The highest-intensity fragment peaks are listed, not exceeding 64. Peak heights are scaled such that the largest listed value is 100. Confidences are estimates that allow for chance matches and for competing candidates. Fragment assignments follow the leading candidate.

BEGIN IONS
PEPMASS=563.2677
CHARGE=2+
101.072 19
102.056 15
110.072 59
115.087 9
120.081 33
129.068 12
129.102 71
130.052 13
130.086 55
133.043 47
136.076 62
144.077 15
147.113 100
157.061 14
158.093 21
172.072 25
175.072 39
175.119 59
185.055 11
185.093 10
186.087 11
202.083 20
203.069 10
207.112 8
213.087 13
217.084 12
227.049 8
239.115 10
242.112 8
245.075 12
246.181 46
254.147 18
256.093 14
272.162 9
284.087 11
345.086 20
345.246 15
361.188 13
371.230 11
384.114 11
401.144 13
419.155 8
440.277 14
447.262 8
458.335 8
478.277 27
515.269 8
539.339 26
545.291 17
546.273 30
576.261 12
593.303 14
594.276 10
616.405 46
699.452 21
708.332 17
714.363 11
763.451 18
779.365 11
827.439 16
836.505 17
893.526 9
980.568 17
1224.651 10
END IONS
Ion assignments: 129.10 y1-H2O; 130.09 y1-NH3; 133.04 C(cam) immonium; 147.11 y1; 175.07 a2; 185.06 b2-H2O; 203.07 b2; 246.18 y2; 272.16 internal GTL; 345.09 b3-H2O; 345.25 y3; 371.23 internal GTLV; 458.34 y4; 616.41 y6; 763.45 y7
Sequence: DSC[+57.0215]M[+15.9949]GTLVVK
P(correct): 99%
Formula: C45H80N12O17S2 | Calculated monoisotopic mass: 1124.5206 Da | Intensity explained: 37% | Bonds covered: 7 of 9 | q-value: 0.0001 | Protein: Complement C3 (C3, Q2UVX4) | Species: Bos taurus | Order taken from the database: D1-S2, G5-T6

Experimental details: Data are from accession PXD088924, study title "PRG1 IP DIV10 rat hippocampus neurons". Derived from Rattus norvegicus. Recorded for this sample: material: primary hippocampal neurons, immunoprecipitate; time: 10 days in vitro. The proteins had been digested by trypsin. The instrument was Q Exactive HF-X. Fragment peaks have been charge-reduced to 1+ wherever their charge could be determined.